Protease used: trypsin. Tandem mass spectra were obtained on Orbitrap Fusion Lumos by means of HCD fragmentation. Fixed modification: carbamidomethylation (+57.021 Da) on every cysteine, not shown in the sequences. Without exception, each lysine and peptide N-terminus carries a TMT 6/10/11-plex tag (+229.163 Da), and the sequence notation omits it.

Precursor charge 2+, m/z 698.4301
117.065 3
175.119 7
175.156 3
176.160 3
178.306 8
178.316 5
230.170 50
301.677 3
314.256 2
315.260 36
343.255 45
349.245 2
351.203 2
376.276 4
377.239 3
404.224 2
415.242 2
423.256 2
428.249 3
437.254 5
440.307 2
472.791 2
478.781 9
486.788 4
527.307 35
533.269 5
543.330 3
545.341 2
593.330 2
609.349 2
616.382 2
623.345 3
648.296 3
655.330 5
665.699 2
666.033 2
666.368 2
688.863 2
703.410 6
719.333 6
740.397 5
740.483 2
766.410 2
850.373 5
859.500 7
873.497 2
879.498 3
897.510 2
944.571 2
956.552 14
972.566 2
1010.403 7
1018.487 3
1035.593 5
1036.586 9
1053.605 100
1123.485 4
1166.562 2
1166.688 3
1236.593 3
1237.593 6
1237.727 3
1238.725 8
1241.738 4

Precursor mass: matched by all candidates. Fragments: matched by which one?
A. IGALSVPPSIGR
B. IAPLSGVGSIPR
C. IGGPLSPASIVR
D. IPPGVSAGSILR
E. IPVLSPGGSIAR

D, IPPGVSAGSILR.

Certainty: confident, 99%
Ion assignments: 175.119 is y1, 230.170 is cleaved tag, 315.260 is a1, 343.255 is b1, 351.203 is PPGV internal, 440.307 is b2, 478.781 is y10++, 527.307 is y11++, 545.341 is y5, 616.382 is y6, 703.410 is y7, 859.500 is y9, 956.552 is y10, 1035.593 is y11-H2O, 1036.586 is y11-NH3, 1053.605 is y11